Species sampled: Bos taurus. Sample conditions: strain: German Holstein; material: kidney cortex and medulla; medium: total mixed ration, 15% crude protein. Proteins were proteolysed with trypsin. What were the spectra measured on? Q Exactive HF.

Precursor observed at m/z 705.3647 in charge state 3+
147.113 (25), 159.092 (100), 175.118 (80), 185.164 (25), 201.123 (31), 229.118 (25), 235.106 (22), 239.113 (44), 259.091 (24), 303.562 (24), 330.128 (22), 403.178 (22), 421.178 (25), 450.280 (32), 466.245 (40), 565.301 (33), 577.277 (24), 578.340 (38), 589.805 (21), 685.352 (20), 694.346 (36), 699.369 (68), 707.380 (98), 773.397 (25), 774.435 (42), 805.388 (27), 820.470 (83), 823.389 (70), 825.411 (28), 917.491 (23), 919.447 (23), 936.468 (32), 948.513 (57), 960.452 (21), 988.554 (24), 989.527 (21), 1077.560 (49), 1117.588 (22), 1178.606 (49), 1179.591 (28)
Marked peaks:
mz,ion
175.118,y1 +R
450.280,y3 +FK
578.340,y4 +Q
707.380,y5 +E
820.470,y6 +L
948.513,y7 +Q
1077.560,y8 +E
1178.606,y9 +T
589.805,y9^2+
239.113,b2 +HT
466.245,b4 +QV
565.301,b5 +V
694.346,b6 +E
823.389,b7 +E
936.468,b8 +L
805.388,b7-18
919.447,b8-17
699.369,parent-18^3+
201.123,internal VE-28
229.118,internal VE
259.091,internal EE
Top candidate: HTQVVEELTEQLEQFKR 99%
Modified residues: none
Elemental formula: C92H148N26O31
Precursor mass error: -3.8 ppm
Explained intensity: 64%
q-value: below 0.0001
Species: Bos taurus